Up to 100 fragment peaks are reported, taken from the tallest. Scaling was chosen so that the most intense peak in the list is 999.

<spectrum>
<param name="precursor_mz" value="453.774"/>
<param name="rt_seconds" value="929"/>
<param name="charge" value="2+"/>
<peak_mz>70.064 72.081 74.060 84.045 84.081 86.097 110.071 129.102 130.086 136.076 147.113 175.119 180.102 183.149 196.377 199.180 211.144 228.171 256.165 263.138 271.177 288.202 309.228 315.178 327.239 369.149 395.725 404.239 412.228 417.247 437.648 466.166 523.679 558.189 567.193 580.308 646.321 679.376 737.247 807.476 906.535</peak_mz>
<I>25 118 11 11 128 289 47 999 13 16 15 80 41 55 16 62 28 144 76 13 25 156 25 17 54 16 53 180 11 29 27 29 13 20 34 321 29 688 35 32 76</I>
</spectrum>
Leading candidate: VKVYELR
Confidence: secure, 99%
Alternatives: nothing close
Matched intensity: 61% | Cleavages seen: 6 of 6 | Source protein: Serine/threonine-protein phosphatase 4 regulatory subunit 3-like central domain-containing protein (SMACR_00966, A0A8S8ZWP2) | Position in protein: 16-22 | Taxon: Sordaria macrospora | Stretches of unproven order: none
Ions assigned:
imm. V	72.081
imm. E-H2O	84.045
imm. K-NH3	84.081
imm. L/I	86.097
imm. Y	136.076
y(1)	175.119
b(2)-NH3	211.144
b(2)	228.171
int VY	263.138
y(2)-NH3	271.177
y(2)	288.202
b(3)-H2O	309.228
b(3)	327.239
y(6)-NH3++	395.725
y(6)++	404.239
y(3)	417.247
y(4)	580.308
y(5)	679.376
y(6)	807.476
p	906.535

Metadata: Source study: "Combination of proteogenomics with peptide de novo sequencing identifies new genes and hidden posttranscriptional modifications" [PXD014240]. Source species: Sordaria macrospora. The sample: strain: R19027 (wild type); genotype: wild type; genome: PRJNA391581; material: mycelium; time: 7 days; medium: BMM liquid medium; method: trypsin digestion, pH 8. The protease used was trypsin.